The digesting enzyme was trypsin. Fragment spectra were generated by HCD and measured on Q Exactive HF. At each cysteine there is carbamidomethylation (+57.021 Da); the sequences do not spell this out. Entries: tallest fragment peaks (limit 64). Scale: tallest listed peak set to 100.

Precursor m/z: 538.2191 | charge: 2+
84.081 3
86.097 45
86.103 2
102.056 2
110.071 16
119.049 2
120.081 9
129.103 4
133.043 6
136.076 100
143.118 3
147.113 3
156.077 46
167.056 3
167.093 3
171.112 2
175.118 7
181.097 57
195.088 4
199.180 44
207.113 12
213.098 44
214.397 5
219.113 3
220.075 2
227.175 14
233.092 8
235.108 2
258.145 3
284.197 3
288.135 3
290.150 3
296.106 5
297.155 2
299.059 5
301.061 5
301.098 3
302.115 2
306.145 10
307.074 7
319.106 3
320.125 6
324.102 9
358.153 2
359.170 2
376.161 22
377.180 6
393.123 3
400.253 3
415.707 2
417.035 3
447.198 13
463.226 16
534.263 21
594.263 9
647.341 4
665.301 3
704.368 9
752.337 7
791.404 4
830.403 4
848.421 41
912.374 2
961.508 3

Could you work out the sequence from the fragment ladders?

The precursor at m/z 538.2191 with charge 2+ has a neutral mass of 1074.424 Da.

y ladder, read from the C-terminal end, beginning with water plus a proton (19.018):
y1 156.077: +137.059 = H
y2 213.098: +57.021 = G
y3 376.161: +163.063 = Y
y4 447.198: +71.037 = A
y5 594.263: +147.065 = F
y6 665.301: +71.038 = A
y7 752.337: +87.036 = S
y8 912.374: +160.037 = C(+57.02)
MH+ minus the last y ion: 163.06 = Y

Peptide match YCSAFAYGH; calc. mass 1074.423 Da.

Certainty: confident, 99%
Fragment ions: 156.077 -> y1+, 213.098 -> y2+, 376.161 -> y3+, 447.198 -> y4+, 594.263 -> y5+, 665.301 -> y6+, 752.337 -> y7+, 912.374 -> y8+, 324.102 -> b2+, 195.088 -> y2-H2O+, 358.153 -> y3-H2O+, 393.123 -> b3-H2O+, 296.106 -> a2+, 207.113 -> internal-AY-CO, 219.113 -> internal-AF, 235.108 -> internal-AY, 288.135 -> internal-SAF-H2O, 290.150 -> internal-AFA, 301.098 -> internal-CSA-H2O, 306.145 -> internal-SAF, 319.106 -> internal-CSA, 377.180 -> internal-SAFA, 110.071 -> H immonium, 120.081 -> F immonium, 133.043 -> C(cam) immonium, 136.076 -> Y immonium